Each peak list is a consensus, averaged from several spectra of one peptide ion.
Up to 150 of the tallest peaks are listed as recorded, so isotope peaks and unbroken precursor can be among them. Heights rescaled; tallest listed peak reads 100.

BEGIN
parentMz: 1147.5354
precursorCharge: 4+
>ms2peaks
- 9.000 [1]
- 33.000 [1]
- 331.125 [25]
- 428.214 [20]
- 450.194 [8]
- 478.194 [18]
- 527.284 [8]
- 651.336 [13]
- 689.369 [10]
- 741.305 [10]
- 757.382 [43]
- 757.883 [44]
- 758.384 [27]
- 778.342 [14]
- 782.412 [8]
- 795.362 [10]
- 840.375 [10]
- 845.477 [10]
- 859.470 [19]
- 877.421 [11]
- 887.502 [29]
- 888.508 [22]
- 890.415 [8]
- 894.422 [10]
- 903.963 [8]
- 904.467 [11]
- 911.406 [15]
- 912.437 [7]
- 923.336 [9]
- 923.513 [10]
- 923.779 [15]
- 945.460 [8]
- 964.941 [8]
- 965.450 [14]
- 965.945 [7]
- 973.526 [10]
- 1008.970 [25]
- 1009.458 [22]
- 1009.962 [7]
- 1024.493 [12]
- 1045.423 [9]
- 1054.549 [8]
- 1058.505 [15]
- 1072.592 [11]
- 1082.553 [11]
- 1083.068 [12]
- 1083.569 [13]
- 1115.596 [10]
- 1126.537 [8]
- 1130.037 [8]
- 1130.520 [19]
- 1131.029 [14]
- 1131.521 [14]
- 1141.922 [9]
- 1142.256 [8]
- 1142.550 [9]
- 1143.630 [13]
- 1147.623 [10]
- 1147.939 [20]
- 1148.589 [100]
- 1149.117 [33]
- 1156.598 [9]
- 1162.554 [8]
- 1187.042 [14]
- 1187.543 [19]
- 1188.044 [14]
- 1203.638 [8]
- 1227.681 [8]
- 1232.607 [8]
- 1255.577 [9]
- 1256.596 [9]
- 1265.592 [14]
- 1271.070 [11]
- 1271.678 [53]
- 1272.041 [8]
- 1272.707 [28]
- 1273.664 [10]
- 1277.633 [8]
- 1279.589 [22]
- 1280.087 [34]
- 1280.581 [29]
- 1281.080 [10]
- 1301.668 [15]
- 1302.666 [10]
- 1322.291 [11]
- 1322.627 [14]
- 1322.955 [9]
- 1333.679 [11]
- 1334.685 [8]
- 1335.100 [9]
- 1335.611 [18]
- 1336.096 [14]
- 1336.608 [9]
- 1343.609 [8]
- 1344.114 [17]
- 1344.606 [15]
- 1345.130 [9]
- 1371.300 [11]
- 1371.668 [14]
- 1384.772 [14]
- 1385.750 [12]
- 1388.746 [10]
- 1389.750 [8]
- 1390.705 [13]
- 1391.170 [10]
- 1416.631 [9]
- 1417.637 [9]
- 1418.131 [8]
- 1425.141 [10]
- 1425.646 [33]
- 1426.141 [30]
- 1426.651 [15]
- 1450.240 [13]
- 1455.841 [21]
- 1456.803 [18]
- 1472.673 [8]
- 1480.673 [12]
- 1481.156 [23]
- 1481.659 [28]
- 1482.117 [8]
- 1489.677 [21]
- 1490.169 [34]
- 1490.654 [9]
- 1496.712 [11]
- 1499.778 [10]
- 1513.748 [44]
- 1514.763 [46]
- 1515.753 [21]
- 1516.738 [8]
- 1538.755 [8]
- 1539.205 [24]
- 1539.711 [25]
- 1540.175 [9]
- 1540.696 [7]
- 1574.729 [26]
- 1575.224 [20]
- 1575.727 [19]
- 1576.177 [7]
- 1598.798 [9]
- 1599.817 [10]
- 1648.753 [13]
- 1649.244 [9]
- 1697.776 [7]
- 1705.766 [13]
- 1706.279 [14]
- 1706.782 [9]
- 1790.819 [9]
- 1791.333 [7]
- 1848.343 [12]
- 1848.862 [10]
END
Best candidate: NTDFFGLVDGLNFAVQYQGQNGSVSGENDPDFTGHGITNNGRK 0.90
Modified residues: none; Monoisotopic mass: 4586.1123 Da; Intensity explained: 42%; Order not shown by the fragments: N1-D3, F5-L7, G10-Q16, G19-Q20, G22-S25, G26-D29, P30-D31, F32-T33, G34-H35, G36-I37, T38-K43
Fragment assignments:
| m/z | ion |
|---|---|
| 689.369 | y6 |
| 859.470 | y8 |
| 527.284 | y10²⁺ |
| 1301.668 | y12 |
| 651.336 | y12²⁺ |
| 1513.748 | y14 |
| 757.382 | y14²⁺ |
| 964.941 | y18²⁺ |
| 1130.037 | y22²⁺ |
| 1187.042 | y23²⁺ |
| 1279.589 | y25²⁺ |
| 1343.609 | y26²⁺ |
| 1425.141 | y27²⁺ |
| 331.125 | b3 |
| 478.194 | b4 |
| 795.362 | b7 |
| 894.422 | b8 |
| 1009.458 | b9 |
| 1496.712 | y14-NH3 |
| 1271.070 | y25-NH3²⁺ |
| 1335.100 | y26-NH3²⁺ |
| 1416.631 | y27-NH3²⁺ |
| 1480.673 | y28-NH3²⁺ |
| 778.342 | b7-NH3 |
| 877.421 | b8-NH3 |
| 1162.554 | b11-NH3 |
| 450.194 | a4 |
| 757.883 | y14²⁺ 13C |
| 758.384 | y14²⁺ 13C2 |
| 965.450 | y18²⁺ 13C |
| 965.945 | y18²⁺ 13C2 |
| 1130.520 | y22²⁺ 13C |
| 1131.029 | y22²⁺ 13C2 |
| 1131.521 | y22²⁺ 13C3 |
| 1187.543 | y23²⁺ 13C |
| 1188.044 | y23²⁺ 13C2 |
| 1280.087 | y25²⁺ 13C |
| 1280.581 | y25²⁺ 13C2 |
| 1281.080 | y25²⁺ 13C3 |
| 1302.666 | y12 13C |
| 1335.611 | y26-NH3²⁺ 13C |
| 1336.096 | y26-NH3²⁺ 13C2 |
| 1336.608 | y26-NH3²⁺ 13C3 |
| 1344.114 | y26²⁺ 13C |
| 1344.606 | y26²⁺ 13C2 |
| 1345.130 | y26²⁺ 13C3 |
| 1425.646 | y27²⁺ 13C |
| 1426.141 | y27²⁺ 13C2 |
| 1426.651 | y27²⁺ 13C3 |
| 1481.156 | y28-NH3²⁺ 13C |
| 1481.659 | y28-NH3²⁺ 13C2 |
| 1514.763 | y14 13C |
| 1515.753 | y14 13C2 |
| 1516.738 | y14 13C3 |

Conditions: This one is from Escherichia coli. Fragmentation method: HCD.